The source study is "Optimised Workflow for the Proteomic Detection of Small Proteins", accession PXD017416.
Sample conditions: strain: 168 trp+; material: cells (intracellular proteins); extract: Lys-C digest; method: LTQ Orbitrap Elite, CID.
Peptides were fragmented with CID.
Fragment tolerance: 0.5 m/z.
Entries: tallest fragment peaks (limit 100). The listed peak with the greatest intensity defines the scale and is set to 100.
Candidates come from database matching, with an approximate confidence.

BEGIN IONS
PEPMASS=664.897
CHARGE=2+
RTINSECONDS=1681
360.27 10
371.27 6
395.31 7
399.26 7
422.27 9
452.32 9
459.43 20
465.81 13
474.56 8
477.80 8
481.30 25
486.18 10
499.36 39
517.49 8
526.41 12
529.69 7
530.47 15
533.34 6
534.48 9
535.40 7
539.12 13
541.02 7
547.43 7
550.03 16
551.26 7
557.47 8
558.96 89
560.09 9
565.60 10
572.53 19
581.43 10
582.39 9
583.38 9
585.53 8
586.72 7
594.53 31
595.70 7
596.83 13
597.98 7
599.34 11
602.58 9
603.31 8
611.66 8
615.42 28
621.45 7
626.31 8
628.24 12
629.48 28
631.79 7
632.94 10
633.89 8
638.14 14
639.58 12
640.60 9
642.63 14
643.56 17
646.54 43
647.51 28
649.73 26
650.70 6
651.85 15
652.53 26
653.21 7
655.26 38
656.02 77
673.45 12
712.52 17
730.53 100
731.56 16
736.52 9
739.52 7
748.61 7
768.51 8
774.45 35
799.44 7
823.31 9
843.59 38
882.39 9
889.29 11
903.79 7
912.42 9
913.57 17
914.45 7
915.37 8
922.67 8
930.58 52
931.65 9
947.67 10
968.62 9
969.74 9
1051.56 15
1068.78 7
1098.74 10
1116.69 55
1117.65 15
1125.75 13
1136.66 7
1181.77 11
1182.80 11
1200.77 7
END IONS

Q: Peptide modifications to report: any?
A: No, nothing to report.

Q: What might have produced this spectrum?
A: VIGESIGTIVRGK (0.99)

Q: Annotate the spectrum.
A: 360.27 (y3), 459.43 (y4), 572.53 (y5), 673.45 (y6), 730.53 (y7), 843.59 (y8), 930.58 (y9), 465.81 (y9++), 530.47 (y10++), 1116.69 (y11), 558.96 (y11++), 615.42 (y12++), 399.26 (b4), 486.18 (b5), 599.34 (b6), 1125.75 (b11), 712.52 (y7-H2O), 913.57 (y9-NH3), 581.43 (b6-H2O), 739.52 (b8-H2O), 371.27 (a4), 656.02 (prec-H2O++), 731.56 (y7 13C), 914.45 (y9-NH3 13C), 931.65 (y9 13C), 1117.65 (y11 13C)

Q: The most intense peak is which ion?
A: It is y7 at m/z 730.53: the last 7 residues (GTIVRGK), charge 1+.